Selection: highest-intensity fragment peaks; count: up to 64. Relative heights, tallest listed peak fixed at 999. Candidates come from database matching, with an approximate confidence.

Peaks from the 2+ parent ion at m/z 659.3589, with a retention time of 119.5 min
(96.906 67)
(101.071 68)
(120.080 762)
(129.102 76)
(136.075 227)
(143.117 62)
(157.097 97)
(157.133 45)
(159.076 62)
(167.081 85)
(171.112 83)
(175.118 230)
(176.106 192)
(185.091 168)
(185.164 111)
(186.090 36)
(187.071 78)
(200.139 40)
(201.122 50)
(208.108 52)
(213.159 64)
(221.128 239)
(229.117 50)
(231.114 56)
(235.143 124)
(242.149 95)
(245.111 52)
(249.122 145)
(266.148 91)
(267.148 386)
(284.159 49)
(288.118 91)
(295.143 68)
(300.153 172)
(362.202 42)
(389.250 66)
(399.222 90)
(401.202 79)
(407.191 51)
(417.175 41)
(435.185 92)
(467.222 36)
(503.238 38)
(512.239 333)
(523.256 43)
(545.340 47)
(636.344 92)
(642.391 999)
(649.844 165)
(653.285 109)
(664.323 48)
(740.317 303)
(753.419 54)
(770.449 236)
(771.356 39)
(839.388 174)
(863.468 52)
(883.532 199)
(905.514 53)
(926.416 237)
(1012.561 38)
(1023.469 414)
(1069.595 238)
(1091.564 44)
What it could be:
1. FTGELQPGVTLR (confidence 0.99)
Modifications: none; Elemental formula: C59H96N16O18; Calculated mass: 1316.7089 Da; Cleavages seen: 7 of 11; Measured neutral mass: 1316.703 Da; Stretches of unproven order: F1-T2, G3-E4, G8-V9, T10-L11
What each peak is: y6 642.39, immonium F 120.08, a2 221.13, y10 1069.60, y7 770.45, y1 175.12, y8 883.53, GEL internal 300.15, b2 249.12, b4 435.19, TGE internal 288.12, TGEL internal 401.20, immonium Q 101.07, y3 389.25, b2-H2O 231.11, y7-NH3 753.42, a4 407.19, y5 545.34, b4-H2O 417.18

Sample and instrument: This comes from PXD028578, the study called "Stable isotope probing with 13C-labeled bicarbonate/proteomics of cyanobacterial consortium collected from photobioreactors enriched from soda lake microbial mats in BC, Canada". The sample analysed here came from Phormidium sp. OSCR. Stable isotope probing with 13C-bicarbonate combined with metaproteomics was used to follow carbon transfer from the cyanobacterium Candidatus Phormidium alkaliphilum to heterotrophic members of an alkaliphilic soda-lake consortium. Cultures from a stirred photobioreactor received 2% 13C bicarbonate under a 16:8 h light:dark cycle. Samples were taken initially and at the end of each day and night over two days. Conditions of this sample: material: cell pellet; treatment: 13C-bicarbonate (2% 13C); setting: stirred photobioreactor, 16:8 h light:dark. Cleavage enzyme: trypsin. Instrument: Q Exactive; fragmentation: HCD.